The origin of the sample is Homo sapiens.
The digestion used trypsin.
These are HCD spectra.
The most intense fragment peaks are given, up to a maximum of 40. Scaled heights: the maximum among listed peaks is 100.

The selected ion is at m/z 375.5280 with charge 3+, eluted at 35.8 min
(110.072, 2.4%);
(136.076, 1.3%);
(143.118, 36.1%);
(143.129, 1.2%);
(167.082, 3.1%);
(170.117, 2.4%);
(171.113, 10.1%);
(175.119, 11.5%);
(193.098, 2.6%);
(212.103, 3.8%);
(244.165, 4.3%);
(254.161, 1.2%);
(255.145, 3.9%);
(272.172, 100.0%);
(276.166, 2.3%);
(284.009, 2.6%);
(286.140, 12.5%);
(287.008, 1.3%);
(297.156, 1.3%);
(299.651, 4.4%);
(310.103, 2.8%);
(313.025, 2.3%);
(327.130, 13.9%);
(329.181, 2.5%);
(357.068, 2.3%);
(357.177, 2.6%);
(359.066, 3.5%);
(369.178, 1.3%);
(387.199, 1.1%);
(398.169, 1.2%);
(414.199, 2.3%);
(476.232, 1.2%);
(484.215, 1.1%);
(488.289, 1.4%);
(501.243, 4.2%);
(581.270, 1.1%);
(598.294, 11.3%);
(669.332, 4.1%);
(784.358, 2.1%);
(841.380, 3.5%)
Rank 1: GLLGDAPNDPR (almost certain, 99%)
Modified residues: none | Calculated mass: 1123.5622 Da | Precursor mass error: -0.0 ppm | Observed mass: 1123.562 Da
Ions assigned: {"143.118": "a2", "171.113": "b2", "175.119": "y1", "212.103": "PN internal", "254.161": "y2-H2O", "255.145": "y2-NH3", "272.172": "y2", "286.140": "LGD internal", "299.651": "y5^2+", "327.130": "PND internal", "357.177": "LGDA internal", "387.199": "y3", "398.169": "DAPN internal", "484.215": "y4-NH3", "501.243": "y4", "581.270": "y5-NH3", "598.294": "y5", "669.332": "y6", "784.358": "y7", "841.380": "y8"}